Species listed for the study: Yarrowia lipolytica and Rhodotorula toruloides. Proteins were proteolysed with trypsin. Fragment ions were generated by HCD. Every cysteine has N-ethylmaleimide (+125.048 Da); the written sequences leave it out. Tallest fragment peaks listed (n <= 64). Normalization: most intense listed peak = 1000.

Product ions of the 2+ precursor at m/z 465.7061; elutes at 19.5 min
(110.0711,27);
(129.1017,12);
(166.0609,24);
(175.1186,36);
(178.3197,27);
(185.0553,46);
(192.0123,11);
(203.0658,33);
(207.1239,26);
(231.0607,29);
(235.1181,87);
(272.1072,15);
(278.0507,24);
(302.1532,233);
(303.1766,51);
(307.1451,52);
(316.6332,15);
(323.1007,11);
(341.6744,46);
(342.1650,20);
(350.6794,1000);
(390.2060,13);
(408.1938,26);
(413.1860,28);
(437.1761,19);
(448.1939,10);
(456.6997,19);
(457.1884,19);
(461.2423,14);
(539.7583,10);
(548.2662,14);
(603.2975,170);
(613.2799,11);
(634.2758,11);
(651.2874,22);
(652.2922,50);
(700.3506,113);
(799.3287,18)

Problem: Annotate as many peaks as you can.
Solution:
175.12 → y1
303.18 → y2
603.30 → y4
302.15 → y4^2
700.35 → y5
350.68 → y5^2
408.19 → y6^2
231.06 → b2
342.17 → y5-NH3^2
203.07 → a2
456.70 → prec-H2O^2
457.19 → prec-NH3^2
207.12 → int(PH-CO)
235.12 → int(PH)
110.07 → imm(H)

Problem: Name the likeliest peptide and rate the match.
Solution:
- DDPHYQR - 98%

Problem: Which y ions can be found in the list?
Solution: y1, y2, y4, y5 and y6.

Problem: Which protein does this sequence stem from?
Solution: Peptide transporter MTD1 (FGENESH: predicted gene_10.32, A0A0K3CI67, Rhodotorula toruloides), residues 452 to 458; number of other genes with the same peptide: 1.

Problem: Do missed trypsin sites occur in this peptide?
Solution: None were missed.

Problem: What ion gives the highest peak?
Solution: Identity of m/z 350.6794: y5^2 - the last 5 residues (PHYQR), charge 2+.